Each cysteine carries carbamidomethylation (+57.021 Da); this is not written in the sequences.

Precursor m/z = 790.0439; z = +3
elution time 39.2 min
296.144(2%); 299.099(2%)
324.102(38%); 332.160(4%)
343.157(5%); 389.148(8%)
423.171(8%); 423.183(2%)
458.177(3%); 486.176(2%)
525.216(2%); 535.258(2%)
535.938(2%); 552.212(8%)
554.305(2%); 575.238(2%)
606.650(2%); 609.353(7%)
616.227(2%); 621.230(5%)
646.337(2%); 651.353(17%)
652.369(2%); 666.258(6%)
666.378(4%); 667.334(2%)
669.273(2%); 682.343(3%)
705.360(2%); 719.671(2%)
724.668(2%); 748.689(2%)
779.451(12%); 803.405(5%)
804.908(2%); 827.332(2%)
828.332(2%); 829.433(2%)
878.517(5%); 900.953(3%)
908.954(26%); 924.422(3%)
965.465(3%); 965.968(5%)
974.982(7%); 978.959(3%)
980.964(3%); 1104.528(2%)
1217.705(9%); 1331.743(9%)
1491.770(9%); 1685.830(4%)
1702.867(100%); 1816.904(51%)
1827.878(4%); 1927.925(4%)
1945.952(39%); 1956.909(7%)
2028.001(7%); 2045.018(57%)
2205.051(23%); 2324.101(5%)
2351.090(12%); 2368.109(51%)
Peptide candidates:
1. YCVENPNCNPELVKPIHER (99%)
Modifications: only the fixed ones; Formula: C101H158N30O32S2; Monoisotopic mass: 2367.1100 Da; Precursor error: -0.0 ppm; Intensity explained: 82%; Backbone bonds with an ion: 14 of 18; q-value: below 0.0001; Protein match: Vitellogenin (LOC100136426, A0A1S3P927); Residues: 446-464; Observed mass: 2367.110 Da; Order taken from the database: P10-L12, H17-R19
Labelled peaks:
- 324.10: b2
- 389.15: internal CVE
- 423.17: b3
- 486.18: internal NPNC
- 552.21: b4
- 554.31: y4
- 609.35: y10(2+)
- 651.35: y5
- 666.26: b5
- 666.38: y11(2+)
- 682.34: y17(3+)
- 779.45: y6
- 803.41: y13(2+)
- 878.52: y7
- 908.95: y15(2+)
- 1217.71: y10
- 1331.74: y11
- 1491.77: y12
- 1685.83: y14-NH3
- 1702.87: y14
- 1816.90: y15
- 1927.93: b16
- 1945.95: y16
- 2028.00: y17-NH3
- 2045.02: y17
- 2205.05: y18
- 2368.11: precursor

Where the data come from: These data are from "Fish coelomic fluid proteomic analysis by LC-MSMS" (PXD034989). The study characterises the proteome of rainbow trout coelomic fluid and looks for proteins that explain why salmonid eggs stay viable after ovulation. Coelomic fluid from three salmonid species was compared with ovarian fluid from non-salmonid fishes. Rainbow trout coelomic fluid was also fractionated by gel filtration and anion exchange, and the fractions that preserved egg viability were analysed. Digestion enzyme: trypsin. Instrument for these spectra: timsTOF Pro.